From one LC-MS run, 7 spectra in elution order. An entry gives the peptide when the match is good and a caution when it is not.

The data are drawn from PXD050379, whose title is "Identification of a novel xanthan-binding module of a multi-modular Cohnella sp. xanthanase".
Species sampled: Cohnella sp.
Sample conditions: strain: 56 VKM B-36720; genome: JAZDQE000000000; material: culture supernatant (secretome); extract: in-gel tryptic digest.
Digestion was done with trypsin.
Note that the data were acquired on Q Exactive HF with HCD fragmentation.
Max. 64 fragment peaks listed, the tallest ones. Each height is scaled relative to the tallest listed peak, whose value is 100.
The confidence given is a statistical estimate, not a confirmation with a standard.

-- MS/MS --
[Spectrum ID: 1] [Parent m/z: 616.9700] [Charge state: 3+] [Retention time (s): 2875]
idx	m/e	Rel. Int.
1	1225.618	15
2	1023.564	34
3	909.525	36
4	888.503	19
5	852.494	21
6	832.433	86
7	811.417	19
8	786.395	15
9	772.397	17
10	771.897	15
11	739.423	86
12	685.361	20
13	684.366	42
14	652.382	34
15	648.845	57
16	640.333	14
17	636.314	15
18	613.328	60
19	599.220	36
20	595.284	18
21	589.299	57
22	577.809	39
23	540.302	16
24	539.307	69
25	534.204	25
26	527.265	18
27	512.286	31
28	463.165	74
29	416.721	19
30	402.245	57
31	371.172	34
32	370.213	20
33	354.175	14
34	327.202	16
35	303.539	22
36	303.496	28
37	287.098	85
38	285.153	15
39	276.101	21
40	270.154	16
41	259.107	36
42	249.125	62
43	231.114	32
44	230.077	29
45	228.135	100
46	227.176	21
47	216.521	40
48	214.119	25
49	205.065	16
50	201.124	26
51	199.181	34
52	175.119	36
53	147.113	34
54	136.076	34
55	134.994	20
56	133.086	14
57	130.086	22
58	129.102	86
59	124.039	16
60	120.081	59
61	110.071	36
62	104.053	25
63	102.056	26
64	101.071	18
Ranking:
1) EFGM[Oxidation]AAAMNGISLHGGLR with an M+1 precursor (99%)
Elemental formula: C78H126N24O24S2
Theoretical neutral mass: 1846.8818 Da
Matched peaks:
- 102.06: a1
- 104.05: immonium M
- 110.07: immonium H
- 120.08: immonium F
- 175.12: y1
- 201.12: internal IS
- 205.07: internal GM[Oxidation]
- 214.12: internal AAA
- 228.14: internal GGL
- 249.13: a2
- 259.11: b2-H2O
- 270.15: y5++
- 276.10: internal GM[Oxidation]A
- 285.15: internal NGI
- 370.21: y7++
- 402.25: y4
- 463.17: b4-H2O
- 512.29: y10++
- 534.20: b5-H2O
- 539.31: y5
- 577.81: y11++
- 613.33: y12++
- 640.33: y13-NH3++
- 648.85: y13++
- 652.38: y6
- 684.37: y14++
- 739.42: y7
- 786.40: y16++
- 852.49: y8
- 909.53: y9
- 1023.56: y10

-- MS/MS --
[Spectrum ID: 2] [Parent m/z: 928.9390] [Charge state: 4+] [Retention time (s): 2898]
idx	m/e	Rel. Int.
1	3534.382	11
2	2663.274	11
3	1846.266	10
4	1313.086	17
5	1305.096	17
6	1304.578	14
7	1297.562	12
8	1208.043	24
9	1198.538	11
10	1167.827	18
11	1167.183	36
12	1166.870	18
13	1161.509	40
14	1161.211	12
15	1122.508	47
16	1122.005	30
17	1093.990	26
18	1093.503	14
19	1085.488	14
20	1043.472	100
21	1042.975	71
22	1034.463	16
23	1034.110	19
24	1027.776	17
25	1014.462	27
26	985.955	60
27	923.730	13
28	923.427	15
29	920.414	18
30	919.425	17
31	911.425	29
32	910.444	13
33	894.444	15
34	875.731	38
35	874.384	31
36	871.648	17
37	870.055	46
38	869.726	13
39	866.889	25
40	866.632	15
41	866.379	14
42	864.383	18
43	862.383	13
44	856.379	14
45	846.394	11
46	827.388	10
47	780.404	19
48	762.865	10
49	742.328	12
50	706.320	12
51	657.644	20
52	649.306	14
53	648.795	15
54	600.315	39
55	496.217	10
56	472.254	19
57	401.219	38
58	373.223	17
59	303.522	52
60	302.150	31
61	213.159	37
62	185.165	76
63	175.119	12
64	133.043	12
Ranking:
1) VIPGFVAQGGC[Carbamidomethyl]PNGNGTGGPGYEIDC[Carbamidomethyl]EINPNKHER with an M+2 precursor (80%)
2) VIPGFVAQGGC[Carbamidomethyl]PNGN[Deamidated]GTGGPGYEIDC[Carbamidomethyl]EINPNKHER with an M+1 precursor (5%)
A deamidated peptide is hard to tell from a heavier isotope of the unmodified one.
Matched peaks (top candidate):
- 133.04: immonium C(cam)
- 175.12: y1
- 185.17: a2
- 213.16: b2
- 302.15: internal PGF
- 401.22: internal PGFV
- 472.25: internal PGFVA
- 600.32: internal PGFVAQ
- 657.64: y16+++
- 706.32: y11++
- 762.87: y12++
- 780.40: y6
- 827.39: y13++
- 875.73: y24+++
- 894.44: y7
- 985.96: y16++
- 1014.46: y17++
- 1034.46: y18-NH3++
- 1042.98: y18++
- 1043.47: y18++ isotope
- 1093.50: y19++
- 1122.01: y20++
- 1122.51: y20++ isotope
- 1166.87: y33+++
- 1198.54: y22-H2O++
- 1304.58: y24-NH3++
- 1313.09: y24++

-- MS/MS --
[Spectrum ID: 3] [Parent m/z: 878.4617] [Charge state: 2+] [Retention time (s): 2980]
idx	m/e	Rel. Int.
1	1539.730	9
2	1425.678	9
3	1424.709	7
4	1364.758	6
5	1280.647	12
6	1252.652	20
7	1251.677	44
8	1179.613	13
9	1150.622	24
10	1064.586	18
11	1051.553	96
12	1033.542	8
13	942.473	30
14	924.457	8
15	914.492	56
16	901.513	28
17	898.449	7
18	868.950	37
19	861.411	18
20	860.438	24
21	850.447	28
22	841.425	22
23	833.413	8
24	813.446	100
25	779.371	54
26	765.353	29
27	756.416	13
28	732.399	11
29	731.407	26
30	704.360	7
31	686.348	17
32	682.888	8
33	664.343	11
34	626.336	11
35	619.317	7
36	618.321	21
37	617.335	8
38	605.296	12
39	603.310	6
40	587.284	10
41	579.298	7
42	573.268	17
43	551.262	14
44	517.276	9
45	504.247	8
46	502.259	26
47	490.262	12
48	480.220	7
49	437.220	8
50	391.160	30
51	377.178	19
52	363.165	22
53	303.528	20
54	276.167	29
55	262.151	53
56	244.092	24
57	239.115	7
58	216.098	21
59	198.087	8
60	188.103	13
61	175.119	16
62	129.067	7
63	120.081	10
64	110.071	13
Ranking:
1) GADFITVHTPLTPETR with an M+1 precursor (99%)
Elemental formula: C78H123N21O25
Theoretical neutral mass: 1753.8999 Da
Matched peaks:
- 110.07: immonium H
- 120.08: immonium F
- 129.07: b2
- 175.12: y1
- 216.10: a3
- 239.12: internal HT
- 244.09: b3
- 276.17: y2
- 363.17: a4
- 391.16: b4
- 502.26: y4
- 504.25: b5
- 517.28: y9-H2O++
- 587.28: b6-H2O
- 603.31: y5
- 605.30: b6
- 617.34: y11-H2O++
- 618.32: b12-H2O++
- 626.34: y11++
- 682.89: y12++
- 686.35: b7-H2O
- 704.36: b7
- 756.42: y13++
- 813.45: y7
- 841.43: b8
- 868.95: p-H2O++
- 914.49: y8
- 924.46: b9-H2O
- 942.47: b9
- 1033.54: y9-H2O
- 1051.55: y9
- 1150.62: y10
- 1251.68: y11
- 1364.76: y12

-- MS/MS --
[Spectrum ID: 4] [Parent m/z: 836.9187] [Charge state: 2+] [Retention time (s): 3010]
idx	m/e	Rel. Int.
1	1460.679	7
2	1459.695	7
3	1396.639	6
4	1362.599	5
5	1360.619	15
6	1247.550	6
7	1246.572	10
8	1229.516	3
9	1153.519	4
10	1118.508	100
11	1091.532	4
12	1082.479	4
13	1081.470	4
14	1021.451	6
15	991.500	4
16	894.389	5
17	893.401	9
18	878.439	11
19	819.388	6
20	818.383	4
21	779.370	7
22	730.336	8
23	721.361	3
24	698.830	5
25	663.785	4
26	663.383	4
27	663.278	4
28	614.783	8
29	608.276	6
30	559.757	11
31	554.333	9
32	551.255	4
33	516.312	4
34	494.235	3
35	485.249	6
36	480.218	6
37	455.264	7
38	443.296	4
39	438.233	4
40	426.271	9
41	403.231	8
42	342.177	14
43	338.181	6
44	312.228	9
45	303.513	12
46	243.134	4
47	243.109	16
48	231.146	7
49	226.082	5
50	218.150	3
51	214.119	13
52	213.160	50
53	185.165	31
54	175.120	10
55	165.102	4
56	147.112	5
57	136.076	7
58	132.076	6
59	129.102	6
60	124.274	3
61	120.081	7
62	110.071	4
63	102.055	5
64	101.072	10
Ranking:
1) IVVNQPQYNMFYR with an M+1 precursor (99%)
Elemental formula: C77H114N20O20S
Theoretical neutral mass: 1670.8239 Da
Matched peaks:
- 101.07: immonium Q
- 120.08: immonium F
- 136.08: immonium Y
- 175.12: y1
- 185.17: a2
- 213.16: b2
- 214.12: internal VN
- 243.11: internal NQ
- 312.23: b3
- 338.18: y2
- 342.18: internal VNQ
- 426.27: b4
- 485.25: y3
- 551.26: y8-NH3++
- 554.33: b5
- 559.76: y8++
- 730.34: y5
- 893.40: y6
- 1021.45: y7
- 1118.51: y8
- 1246.57: y9
- 1360.62: y10
- 1459.70: y11

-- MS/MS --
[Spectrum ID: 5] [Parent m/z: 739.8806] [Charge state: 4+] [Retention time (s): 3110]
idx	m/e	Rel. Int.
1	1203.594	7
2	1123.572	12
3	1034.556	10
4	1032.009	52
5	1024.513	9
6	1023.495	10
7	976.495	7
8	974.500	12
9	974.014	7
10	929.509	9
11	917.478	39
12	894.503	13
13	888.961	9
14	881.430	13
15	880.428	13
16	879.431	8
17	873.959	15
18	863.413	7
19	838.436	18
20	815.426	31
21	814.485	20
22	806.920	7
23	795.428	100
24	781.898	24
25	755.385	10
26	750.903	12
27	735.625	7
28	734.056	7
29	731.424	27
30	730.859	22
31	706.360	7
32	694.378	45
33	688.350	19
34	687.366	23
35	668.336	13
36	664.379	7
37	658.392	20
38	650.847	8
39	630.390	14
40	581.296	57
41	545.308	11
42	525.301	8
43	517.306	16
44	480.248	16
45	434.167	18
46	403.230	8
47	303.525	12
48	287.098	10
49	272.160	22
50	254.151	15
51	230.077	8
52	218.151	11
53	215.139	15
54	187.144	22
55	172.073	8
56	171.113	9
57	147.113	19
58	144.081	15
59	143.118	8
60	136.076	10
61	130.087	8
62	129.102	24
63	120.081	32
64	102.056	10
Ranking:
1) KVW[Dioxidation]VIGVDKDQSIEFGNDVTLTSM[Oxidation]VK (85%)
Elemental formula: C130H210N32O44S
Theoretical neutral mass: 2955.4899 Da
Matched peaks:
- 102.06: immonium E
- 120.08: immonium F
- 129.10: y1-H2O
- 130.09: y1-NH3
- 143.12: internal IG-CO
- 147.11: y1
- 171.11: internal IG
- 172.07: internal GN
- 187.14: internal TL-CO
- 215.14: internal TL
- 230.08: internal ND
- 287.10: internal GND
- 434.17: internal FGND
- 480.25: y4
- 545.31: b4
- 581.30: y5
- 650.85: b11++
- 658.39: b5
- 688.35: b18+++
- 694.38: y6
- 735.63: p-NH3++++
- 750.90: b13++
- 795.43: y7
- 806.92: b14-NH3++
- 814.49: b7
- 815.43: b14++
- 888.96: b15++
- 894.50: y8
- 917.48: b16++
- 929.51: b8
- 974.50: b17++
- 1023.50: b18-NH3++
- 1032.01: b18++
- 1123.57: y10

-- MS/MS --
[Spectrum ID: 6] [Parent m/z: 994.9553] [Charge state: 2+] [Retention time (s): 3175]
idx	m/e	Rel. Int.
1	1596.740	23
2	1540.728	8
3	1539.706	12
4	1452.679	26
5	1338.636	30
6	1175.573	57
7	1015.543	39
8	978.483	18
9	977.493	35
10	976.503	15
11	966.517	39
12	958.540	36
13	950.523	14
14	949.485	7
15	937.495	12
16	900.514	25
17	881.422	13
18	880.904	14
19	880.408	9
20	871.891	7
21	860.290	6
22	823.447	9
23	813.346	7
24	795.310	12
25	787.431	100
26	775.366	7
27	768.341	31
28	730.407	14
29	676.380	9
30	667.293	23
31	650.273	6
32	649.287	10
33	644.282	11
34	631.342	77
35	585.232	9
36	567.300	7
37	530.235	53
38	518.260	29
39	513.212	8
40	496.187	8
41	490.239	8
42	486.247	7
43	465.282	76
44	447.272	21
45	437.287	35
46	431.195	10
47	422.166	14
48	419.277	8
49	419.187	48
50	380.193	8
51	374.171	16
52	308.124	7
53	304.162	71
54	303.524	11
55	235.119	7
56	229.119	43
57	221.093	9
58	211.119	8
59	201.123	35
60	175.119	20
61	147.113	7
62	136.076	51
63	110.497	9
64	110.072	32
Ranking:
1) EVYGSNYC[Carbamidomethyl]DIGVLVDER with an M+1 precursor (99%)
Elemental formula: C85H130N22O31S
Theoretical neutral mass: 1986.8993 Da
Matched peaks:
- 136.08: immonium Y
- 175.12: y1
- 201.12: a2
- 221.09: internal YG
- 229.12: b2
- 304.16: y2
- 308.12: internal YGS
- 374.17: b3-H2O
- 419.19: y3
- 422.17: internal YGSN
- 431.20: b4-H2O
- 518.26: y4
- 631.34: y5
- 650.27: b6
- 730.41: y6
- 787.43: y7
- 813.35: b7
- 871.89: y15-NH3++
- 880.41: y15++
- 880.90: y15++ isotope
- 900.51: y8
- 1015.54: y9
- 1175.57: y10
- 1338.64: y11
- 1452.68: y12
- 1539.71: y13
- 1596.74: y14

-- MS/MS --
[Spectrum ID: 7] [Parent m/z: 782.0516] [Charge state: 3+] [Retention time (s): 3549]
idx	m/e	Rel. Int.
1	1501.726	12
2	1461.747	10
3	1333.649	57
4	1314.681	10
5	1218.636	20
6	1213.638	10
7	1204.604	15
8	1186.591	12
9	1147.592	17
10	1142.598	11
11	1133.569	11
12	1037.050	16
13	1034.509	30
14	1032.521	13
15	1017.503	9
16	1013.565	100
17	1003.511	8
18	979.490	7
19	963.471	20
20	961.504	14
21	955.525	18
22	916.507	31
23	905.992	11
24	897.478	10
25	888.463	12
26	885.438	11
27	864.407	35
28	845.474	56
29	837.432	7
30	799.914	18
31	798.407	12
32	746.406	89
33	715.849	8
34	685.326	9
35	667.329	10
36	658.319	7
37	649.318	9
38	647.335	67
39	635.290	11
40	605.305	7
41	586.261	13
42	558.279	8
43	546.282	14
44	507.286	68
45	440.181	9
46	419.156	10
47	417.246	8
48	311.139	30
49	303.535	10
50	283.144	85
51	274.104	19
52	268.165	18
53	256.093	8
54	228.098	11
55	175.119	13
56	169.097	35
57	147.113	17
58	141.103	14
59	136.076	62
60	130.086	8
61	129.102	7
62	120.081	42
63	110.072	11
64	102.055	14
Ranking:
1) FYEETGVDALAIAVGTAHGMYK with an M+1 precursor (99%)
Elemental formula: C106H159N25O33S
Theoretical neutral mass: 2342.1253 Da
Matched peaks:
- 102.06: immonium E
- 110.07: immonium H
- 120.08: immonium F
- 129.10: y1-H2O
- 130.09: y1-NH3
- 136.08: immonium Y
- 147.11: y1
- 283.14: a2
- 311.14: b2
- 440.18: b3
- 635.29: y5
- 799.91: y16-H2O++
- 837.43: y17++
- 864.41: y8
- 963.47: y9
- 1034.51: y10
- 1147.59: y11
- 1218.64: y12
- 1314.68: y13-NH3
- 1461.75: b14-H2O